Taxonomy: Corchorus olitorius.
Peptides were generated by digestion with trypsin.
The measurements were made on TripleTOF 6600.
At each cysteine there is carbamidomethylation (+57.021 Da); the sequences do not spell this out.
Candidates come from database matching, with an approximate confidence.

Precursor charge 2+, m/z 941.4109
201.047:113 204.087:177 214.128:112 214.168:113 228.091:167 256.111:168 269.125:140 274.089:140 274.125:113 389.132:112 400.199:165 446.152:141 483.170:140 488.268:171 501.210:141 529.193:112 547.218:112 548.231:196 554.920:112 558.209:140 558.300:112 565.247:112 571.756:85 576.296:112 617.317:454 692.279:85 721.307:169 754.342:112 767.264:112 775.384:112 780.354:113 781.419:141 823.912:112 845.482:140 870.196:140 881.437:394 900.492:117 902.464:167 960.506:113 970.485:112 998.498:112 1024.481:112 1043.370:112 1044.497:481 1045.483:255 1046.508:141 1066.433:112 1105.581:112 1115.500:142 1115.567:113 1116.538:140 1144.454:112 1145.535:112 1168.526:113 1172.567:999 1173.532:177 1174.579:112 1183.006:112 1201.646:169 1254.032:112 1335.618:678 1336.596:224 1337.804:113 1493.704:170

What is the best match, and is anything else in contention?
[Acetyl]-GSSDGTYGAYTYEALER (firm, 99%)

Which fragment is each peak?
b4 at 389.132; b5 at 446.152; y4 at 488.268; b6-H2O at 529.193; b6 at 547.218; y5 at 617.317; b7-H2O at 692.279; b8 at 767.264; y7 at 881.437; y8 at 1044.497; y8 isotope at 1045.483; y9 at 1115.567; y10 at 1172.567; y11 at 1335.618; y13 at 1493.704

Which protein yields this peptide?
NAD-dependent epimerase/dehydratase (COLO4_15344, A0A1R3JNL1), residues 2 to 18.

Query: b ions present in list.
b4, b5, b6 and b8.

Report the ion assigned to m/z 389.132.
At m/z 389.132 the ion is b4, which denotes the first 4 residues (GSSD), charge 1+.